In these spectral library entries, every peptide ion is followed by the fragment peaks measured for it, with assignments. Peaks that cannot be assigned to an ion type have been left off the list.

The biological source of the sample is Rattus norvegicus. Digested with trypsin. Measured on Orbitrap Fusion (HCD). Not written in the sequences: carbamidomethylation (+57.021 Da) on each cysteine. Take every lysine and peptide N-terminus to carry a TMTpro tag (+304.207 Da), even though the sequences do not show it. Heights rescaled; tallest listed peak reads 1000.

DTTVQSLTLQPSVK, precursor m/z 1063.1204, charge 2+
<pre>
228.134 : 12 "int VQ"
242.150 : 19 "int LQ"
266.150 : 15 "int PSV-H2O"
284.160 : 23 "int PSV"
305.214 : 105 "tag ion"
343.197 : 22 "int TLQ"
392.246 : 45 "a1"
412.219 : 27 "int QPSV"
420.241 : 291 "b1"
451.319 : 483 "y1"
493.294 : 26 "a2"
521.288 : 100 "b2"
550.388 : 128 "y2"
594.341 : 34 "a3"
604.325 : 40 "b3-H2O"
622.336 : 242 "b3"
637.419 : 66 "y3"
693.409 : 85 "a4"
703.393 : 60 "b4-H2O"
716.462 : 39 "y4-H2O"
721.404 : 307 "b4"
734.472 : 1000 "y4"
821.466 : 33 "a5"
844.519 : 66 "y5-H2O"
845.504 : 155 "y5-NH3"
849.462 : 264 "b5"
862.530 : 62 "y5"
908.498 : 29 "a6"
918.483 : 92 "b6-H2O"
936.494 : 160 "b6"
975.614 : 49 "y6"
1021.582 : 48 "a7"
1031.567 : 108 "b7-H2O"
1049.578 : 129 "b7"
1076.662 : 84 "y7"
1122.631 : 27 "a8"
1132.615 : 130 "b8-H2O"
1150.625 : 180 "b8"
1189.746 : 26 "y8"
1235.712 : 15 "a9"
1245.699 : 86 "b9-H2O"
1263.709 : 66 "b9"
1276.777 : 35 "y9"
1363.774 : 14 "a10"
1373.758 : 17 "b10-H2O"
1374.744 : 13 "b10-NH3"
1391.767 : 140 "b10"
1404.833 : 18 "y10"
</pre>
Assignment confidence: 99%

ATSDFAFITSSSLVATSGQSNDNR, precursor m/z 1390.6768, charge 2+
<pre>
120.081 : 56 "imm. F"
158.092 : 43 "y1-NH3"
175.119 : 217 "y1"
271.151 : 25 "y2-H2O"
272.135 : 241 "y2-NH3"
289.161 : 957 "y2"
305.214 : 262 "tag ion"
348.256 : 266 "a1"
376.251 : 584 "b1"
386.178 : 23 "y3-H2O"
404.189 : 48 "y3"
449.235 : 21 "int FITS"
449.304 : 52 "a2"
459.287 : 20 "b2-H2O"
477.298 : 206 "b2"
501.205 : 53 "y4-NH3"
518.230 : 43 "y4"
536.336 : 57 "a3"
546.320 : 35 "b3-H2O"
564.330 : 112 "b3"
588.236 : 31 "y5-NH3"
605.263 : 64 "y5"
661.346 : 47 "b4-H2O"
679.357 : 1000 "b4"
733.322 : 25 "y6"
790.342 : 115 "y7"
798.430 : 101 "a5"
826.425 : 340 "b5"
860.348 : 26 "y8-NH3"
869.468 : 91 "a6"
877.375 : 150 "y8"
879.449 : 22 "b6-H2O"
897.462 : 561 "b6"
961.396 : 34 "y9-NH3"
978.422 : 148 "y9"
1016.536 : 114 "a7"
1044.530 : 377 "b7"
1049.459 : 226 "y10"
1129.616 : 30 "a8"
1148.527 : 94 "y11"
1157.614 : 145 "b8"
1240.650 : 31 "b9-H2O"
1258.658 : 31 "b9"
1259.666 : 41 "b9 iso1"
1261.615 : 37 "y12"
1262.615 : 41 "y12 iso1"
1348.643 : 38 "y13"
1382.181 : 36 "p-NH3 2+"
1435.674 : 44 "y14"
1436.677 : 62 "y14 iso1"
1522.706 : 104 "y15"
1623.756 : 97 "y16"
1624.757 : 137 "y16 iso1"
1736.839 : 27 "y17"
1737.838 : 55 "y17 iso1"
1883.903 : 31 "y18"
</pre>
Assignment confidence: 90%

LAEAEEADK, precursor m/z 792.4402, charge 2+
<pre>
201.087 : 43 "int AE"
272.124 : 29 "int AEA"
305.214 : 618 "tag ion"
330.129 : 44 "int EAE"
390.303 : 443 "a1"
418.298 : 927 "b1"
451.319 : 1000 "y1"
461.340 : 41 "a2"
489.335 : 409 "b2"
566.346 : 255 "y2"
590.382 : 95 "a3"
618.377 : 534 "b3"
637.383 : 345 "y3"
661.419 : 31 "a4"
689.414 : 322 "b4"
748.415 : 36 "y4-H2O"
766.425 : 208 "y4"
783.434 : 101 "p-H2O 2+"
790.462 : 86 "a5"
818.457 : 296 "b5"
877.458 : 58 "y5-H2O"
895.468 : 137 "y5"
919.504 : 39 "a6"
947.499 : 377 "b6"
966.505 : 231 "y6"
990.541 : 28 "a7"
1018.536 : 163 "b7"
1077.537 : 41 "y7-H2O"
1095.547 : 117 "y7"
1133.562 : 338 "b8"
1166.585 : 217 "y8"
</pre>
Assignment confidence: 99%

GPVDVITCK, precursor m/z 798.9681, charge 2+
<pre>
305.214 : 346 "tag ion"
312.155 : 17 "int PVD"
362.236 : 62 "b1"
451.320 : 1000 "y1"
530.362 : 16 "a3"
558.357 : 16 "b3"
611.350 : 44 "y2"
673.383 : 111 "b4"
712.399 : 55 "y3"
772.451 : 40 "b5"
825.483 : 23 "y4"
885.537 : 30 "b6"
924.552 : 22 "y5"
968.573 : 27 "b7-H2O"
</pre>
Assignment confidence: 99%